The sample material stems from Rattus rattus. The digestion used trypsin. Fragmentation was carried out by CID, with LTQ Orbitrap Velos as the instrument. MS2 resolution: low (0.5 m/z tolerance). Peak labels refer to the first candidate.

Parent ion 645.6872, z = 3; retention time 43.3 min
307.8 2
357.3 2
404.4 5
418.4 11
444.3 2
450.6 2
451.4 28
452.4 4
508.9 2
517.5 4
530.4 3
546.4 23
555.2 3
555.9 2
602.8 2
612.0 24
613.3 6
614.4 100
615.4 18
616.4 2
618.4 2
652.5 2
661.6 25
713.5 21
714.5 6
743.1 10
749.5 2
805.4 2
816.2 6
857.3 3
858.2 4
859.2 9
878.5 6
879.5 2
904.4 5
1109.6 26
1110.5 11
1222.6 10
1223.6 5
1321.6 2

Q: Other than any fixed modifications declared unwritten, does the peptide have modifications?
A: Yes. Modification entry: an iTRAQ 8-plex tag on the N-terminus and an iTRAQ 8-plex tag on K12.

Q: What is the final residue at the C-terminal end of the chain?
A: K (lysine).

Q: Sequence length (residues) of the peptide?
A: Length: 12 residues.

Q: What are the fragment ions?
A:
357.3: y3++
418.4: b1
451.4: y1
452.4: y1 isotope
546.4: b8-H2O++
555.2: b8++
612.0: b9++
614.4: y2
615.4: y2 isotope
652.5: b10-H2O++
661.6: b10++
713.5: y3
714.5: y3 isotope
743.1: b11++
749.5: b4
878.5: b5
879.5: b5 isotope
1109.6: b8
1110.5: b8 isotope
1222.6: b9
1223.6: b9 isotope

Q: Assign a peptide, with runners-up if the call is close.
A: (itraq8)-ISEDESSGLVYK(itraq8)
How sure: secure, 99%
Lower-ranked matches: nothing close